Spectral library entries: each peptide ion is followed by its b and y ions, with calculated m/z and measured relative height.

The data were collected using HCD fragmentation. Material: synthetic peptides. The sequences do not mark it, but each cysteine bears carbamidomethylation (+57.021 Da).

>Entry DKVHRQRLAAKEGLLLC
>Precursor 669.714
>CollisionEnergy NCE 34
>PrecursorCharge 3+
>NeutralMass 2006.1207
m/z = 179.048; rel_int = 100; id = y1
m/z = 244.129; rel_int = 2; id = b2
m/z = 292.133; rel_int = 33; id = y2
m/z = 343.198; rel_int = 2; id = b3
m/z = 405.217; rel_int = 1; id = y3
m/z = 452.252; rel_int = 1; id = y8^2+
m/z = 460.762; rel_int = 3; id = b7^2+
m/z = 480.257; rel_int = 1; id = b4
m/z = 552.823; rel_int = 1; id = b9^2+
m/z = 588.341; rel_int = 3; id = b10^2+
m/z = 622.363; rel_int = 1; id = y11^2+
m/z = 652.389; rel_int = 8; id = b11^2+
m/z = 716.910; rel_int = 7; id = b12^2+
m/z = 745.421; rel_int = 10; id = b13^2+
m/z = 801.963; rel_int = 21; id = b14^2+
m/z = 858.505; rel_int = 22; id = b15^2+
m/z = 915.047; rel_int = 7; id = b16^2+
m/z = 1087.618; rel_int = 1; id = y10

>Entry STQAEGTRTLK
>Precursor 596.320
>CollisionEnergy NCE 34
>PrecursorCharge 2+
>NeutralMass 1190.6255
m/z = 147.113; rel_int = 84; id = y1
m/z = 189.087; rel_int = 18; id = b2
m/z = 317.146; rel_int = 11; id = b3
m/z = 388.183; rel_int = 11; id = b4
m/z = 502.280; rel_int = 10; id = y9^2+
m/z = 552.804; rel_int = 13; id = y10^2+
m/z = 675.415; rel_int = 76; id = y6
m/z = 804.457; rel_int = 63; id = y7
m/z = 875.495; rel_int = 100; id = y8
m/z = 1003.553; rel_int = 27; id = y9
m/z = 1045.527; rel_int = 15; id = b10

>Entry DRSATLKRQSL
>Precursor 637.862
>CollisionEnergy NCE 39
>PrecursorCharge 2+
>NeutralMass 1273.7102
m/z = 132.102; rel_int = 4; id = y1
m/z = 219.134; rel_int = 5; id = y2
m/z = 272.135; rel_int = 12; id = b2
m/z = 359.167; rel_int = 3; id = b3
m/z = 464.770; rel_int = 18; id = b8^2+
m/z = 502.298; rel_int = 4; id = y9^2+
m/z = 503.294; rel_int = 9; id = y4
m/z = 528.799; rel_int = 6; id = b9^2+
m/z = 531.252; rel_int = 4; id = b5
m/z = 572.315; rel_int = 16; id = b10^2+
m/z = 580.349; rel_int = 100; id = y10^2+
m/z = 631.389; rel_int = 10; id = y5
m/z = 644.336; rel_int = 13; id = b6
m/z = 744.473; rel_int = 6; id = y6
m/z = 772.431; rel_int = 10; id = b7
m/z = 845.520; rel_int = 12; id = y7
m/z = 916.557; rel_int = 11; id = y8
m/z = 1003.589; rel_int = 24; id = y9

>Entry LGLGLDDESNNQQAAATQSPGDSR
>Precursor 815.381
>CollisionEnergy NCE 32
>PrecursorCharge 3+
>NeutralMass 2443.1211
m/z = 171.113; rel_int = 17; id = b2
m/z = 175.119; rel_int = 17; id = y1
m/z = 262.151; rel_int = 100; id = y2
m/z = 284.197; rel_int = 8; id = b3
m/z = 341.218; rel_int = 26; id = b4
m/z = 454.302; rel_int = 19; id = b5
m/z = 531.252; rel_int = 79; id = y5
m/z = 569.329; rel_int = 18; id = b6
m/z = 618.284; rel_int = 96; id = y6
m/z = 746.343; rel_int = 33; id = y7
m/z = 813.399; rel_int = 20; id = b8
m/z = 847.390; rel_int = 74; id = y8
m/z = 900.431; rel_int = 16; id = b9
m/z = 918.428; rel_int = 70; id = y9
m/z = 989.465; rel_int = 73; id = y10
m/z = 1014.474; rel_int = 15; id = b10
m/z = 1060.502; rel_int = 48; id = y11
m/z = 1128.517; rel_int = 7; id = b11
m/z = 1188.560; rel_int = 16; id = y12
m/z = 1256.575; rel_int = 16; id = b12

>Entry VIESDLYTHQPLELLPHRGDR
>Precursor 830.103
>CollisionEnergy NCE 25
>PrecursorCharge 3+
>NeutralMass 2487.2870
m/z = 175.119; rel_int = 39; id = y1
m/z = 213.160; rel_int = 57; id = b2
m/z = 342.202; rel_int = 17; id = b3
m/z = 347.167; rel_int = 4; id = y3
m/z = 369.194; rel_int = 15; id = y6^2+
m/z = 429.234; rel_int = 6; id = b4
m/z = 482.278; rel_int = 11; id = y8^2+
m/z = 544.261; rel_int = 27; id = b5
m/z = 546.799; rel_int = 3; id = y9^2+
m/z = 642.317; rel_int = 3; id = b11^2+
m/z = 651.867; rel_int = 35; id = y11^2+
m/z = 657.345; rel_int = 13; id = b6
m/z = 715.897; rel_int = 27; id = y12^2+
m/z = 737.380; rel_int = 5; id = y6
m/z = 784.426; rel_int = 59; id = y13^2+
m/z = 820.409; rel_int = 10; id = b7
m/z = 834.950; rel_int = 71; id = y14^2+
m/z = 916.482; rel_int = 78; id = y15^2+
m/z = 921.456; rel_int = 5; id = b8
m/z = 973.024; rel_int = 43; id = y16^2+
m/z = 993.520; rel_int = 4; id = b17^2+
m/z = 1030.537; rel_int = 24; id = y17^2+
m/z = 1058.515; rel_int = 5; id = b9
m/z = 1074.053; rel_int = 53; id = y18^2+
m/z = 1138.575; rel_int = 100; id = y19^2+
m/z = 1157.595; rel_int = 24; id = b20^2+
m/z = 1186.574; rel_int = 7; id = b10
m/z = 1195.117; rel_int = 4; id = y20^2+

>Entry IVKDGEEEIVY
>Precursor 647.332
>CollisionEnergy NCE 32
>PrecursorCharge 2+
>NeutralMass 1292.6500
m/z = 182.081; rel_int = 43; id = y1
m/z = 213.160; rel_int = 14; id = b2
m/z = 281.150; rel_int = 34; id = y2
m/z = 321.676; rel_int = 1; id = b6^2+
m/z = 341.255; rel_int = 2; id = b3
m/z = 386.198; rel_int = 3; id = b7^2+
m/z = 450.719; rel_int = 16; id = b8^2+
m/z = 456.282; rel_int = 5; id = b4
m/z = 507.261; rel_int = 2; id = b9^2+
m/z = 513.303; rel_int = 1; id = b5
m/z = 642.346; rel_int = 6; id = b6
m/z = 771.388; rel_int = 10; id = b7
m/z = 900.431; rel_int = 100; id = b8
m/z = 1013.515; rel_int = 47; id = b9
m/z = 1081.505; rel_int = 6; id = y9
m/z = 1112.583; rel_int = 7; id = b10
m/z = 1180.573; rel_int = 1; id = y10

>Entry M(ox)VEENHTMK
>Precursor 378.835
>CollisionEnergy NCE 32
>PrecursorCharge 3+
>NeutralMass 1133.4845
m/z = 147.113; rel_int = 100; id = y1
m/z = 258.634; rel_int = 23; id = y4^2+
m/z = 278.153; rel_int = 26; id = y2
m/z = 315.655; rel_int = 12; id = y5^2+
m/z = 376.154; rel_int = 13; id = b3
m/z = 379.201; rel_int = 59; id = y3
m/z = 516.260; rel_int = 17; id = y4
m/z = 759.345; rel_int = 13; id = y6

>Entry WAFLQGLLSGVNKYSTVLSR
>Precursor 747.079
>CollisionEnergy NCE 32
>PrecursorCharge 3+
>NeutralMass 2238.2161
m/z = 175.119; rel_int = 9; id = y1
m/z = 258.124; rel_int = 98; id = b2
m/z = 262.151; rel_int = 7; id = y2
m/z = 375.235; rel_int = 8; id = y3
m/z = 405.192; rel_int = 52; id = b3
m/z = 474.303; rel_int = 4; id = y4
m/z = 477.274; rel_int = 4; id = y8^2+
m/z = 518.276; rel_int = 7; id = b4
m/z = 534.296; rel_int = 7; id = y9^2+
m/z = 575.351; rel_int = 6; id = y5
m/z = 612.341; rel_int = 12; id = y11^2+
m/z = 646.335; rel_int = 6; id = b5
m/z = 655.857; rel_int = 18; id = y12^2+
m/z = 662.383; rel_int = 22; id = y6
m/z = 712.399; rel_int = 28; id = y13^2+
m/z = 768.941; rel_int = 14; id = y14^2+
m/z = 797.452; rel_int = 100; id = y15^2+
m/z = 816.440; rel_int = 5; id = b7
m/z = 825.446; rel_int = 27; id = y7
m/z = 861.481; rel_int = 77; id = y16^2+
m/z = 918.023; rel_int = 63; id = y17^2+
m/z = 953.541; rel_int = 8; id = y8
m/z = 991.557; rel_int = 85; id = y18^2+
m/z = 1027.076; rel_int = 42; id = y19^2+
m/z = 1067.584; rel_int = 17; id = y9
m/z = 1166.653; rel_int = 4; id = y10
m/z = 1223.674; rel_int = 11; id = y11
m/z = 1310.706; rel_int = 23; id = y12
m/z = 1423.790; rel_int = 9; id = y13
m/z = 1593.896; rel_int = 4; id = y15

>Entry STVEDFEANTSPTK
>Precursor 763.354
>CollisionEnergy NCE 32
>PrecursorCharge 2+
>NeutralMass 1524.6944
m/z = 147.113; rel_int = 12; id = y1
m/z = 189.087; rel_int = 54; id = b2
m/z = 248.160; rel_int = 13; id = y2
m/z = 288.155; rel_int = 13; id = b3
m/z = 345.213; rel_int = 100; id = y3
m/z = 417.198; rel_int = 12; id = b4
m/z = 432.245; rel_int = 50; id = y4
m/z = 497.746; rel_int = 1; id = y9^2+
m/z = 532.225; rel_int = 10; id = b5
m/z = 533.293; rel_int = 20; id = y5
m/z = 647.336; rel_int = 34; id = y6
m/z = 669.315; rel_int = 1; id = y12^2+
m/z = 679.293; rel_int = 3; id = b6
m/z = 718.373; rel_int = 66; id = y7
m/z = 808.336; rel_int = 2; id = b7
m/z = 847.416; rel_int = 56; id = y8
m/z = 879.373; rel_int = 1; id = b8
m/z = 994.484; rel_int = 54; id = y9
m/z = 1109.511; rel_int = 82; id = y10
m/z = 1238.554; rel_int = 83; id = y11
m/z = 1337.622; rel_int = 19; id = y12

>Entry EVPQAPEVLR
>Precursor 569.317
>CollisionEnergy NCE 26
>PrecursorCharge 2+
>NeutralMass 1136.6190
m/z = 175.119; rel_int = 1; id = y1
m/z = 229.118; rel_int = 2; id = b2
m/z = 288.203; rel_int = 1; id = y2
m/z = 307.187; rel_int = 1; id = y5^2+
m/z = 326.171; rel_int = 1; id = b3
m/z = 387.271; rel_int = 1; id = y3
m/z = 406.735; rel_int = 1; id = y7^2+
m/z = 454.230; rel_int = 1; id = b4
m/z = 455.261; rel_int = 100; id = y8^2+
m/z = 504.795; rel_int = 1; id = y9^2+
m/z = 516.314; rel_int = 1; id = y4
m/z = 525.267; rel_int = 1; id = b5
m/z = 613.367; rel_int = 9; id = y5
m/z = 622.320; rel_int = 1; id = b6
m/z = 684.404; rel_int = 7; id = y6
m/z = 812.462; rel_int = 2; id = y7
m/z = 909.515; rel_int = 11; id = y8

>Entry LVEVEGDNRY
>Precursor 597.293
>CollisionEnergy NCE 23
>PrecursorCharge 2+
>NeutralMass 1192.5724
m/z = 182.081; rel_int = 3; id = y1
m/z = 213.160; rel_int = 100; id = b2
m/z = 312.640; rel_int = 1; id = y5^2+
m/z = 338.182; rel_int = 2; id = y2
m/z = 342.202; rel_int = 65; id = b3
m/z = 377.162; rel_int = 6; id = y6^2+
m/z = 426.696; rel_int = 3; id = y7^2+
m/z = 441.271; rel_int = 20; id = b4
m/z = 452.225; rel_int = 13; id = y3
m/z = 491.217; rel_int = 20; id = y8^2+
m/z = 506.757; rel_int = 7; id = b9^2+
m/z = 540.751; rel_int = 7; id = y9^2+
m/z = 567.252; rel_int = 5; id = y4
m/z = 570.313; rel_int = 11; id = b5
m/z = 624.274; rel_int = 42; id = y5
m/z = 627.335; rel_int = 1; id = b6
m/z = 742.362; rel_int = 1; id = b7
m/z = 753.316; rel_int = 45; id = y6
m/z = 852.385; rel_int = 31; id = y7
m/z = 856.405; rel_int = 1; id = b8
m/z = 981.427; rel_int = 62; id = y8
m/z = 1012.506; rel_int = 1; id = b9
m/z = 1080.496; rel_int = 4; id = y9

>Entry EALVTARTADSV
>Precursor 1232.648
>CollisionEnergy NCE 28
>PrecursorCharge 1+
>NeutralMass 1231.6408
m/z = 201.087; rel_int = 1; id = b2
m/z = 314.171; rel_int = 2; id = b3
m/z = 514.287; rel_int = 2; id = b5
m/z = 719.368; rel_int = 1; id = y7
m/z = 741.425; rel_int = 5; id = b7
m/z = 842.473; rel_int = 1; id = b8
m/z = 913.510; rel_int = 2; id = b9
m/z = 1028.537; rel_int = 100; id = b10
m/z = 1032.568; rel_int = 2; id = y10
m/z = 1103.605; rel_int = 9; id = y11
m/z = 1115.569; rel_int = 4; id = b11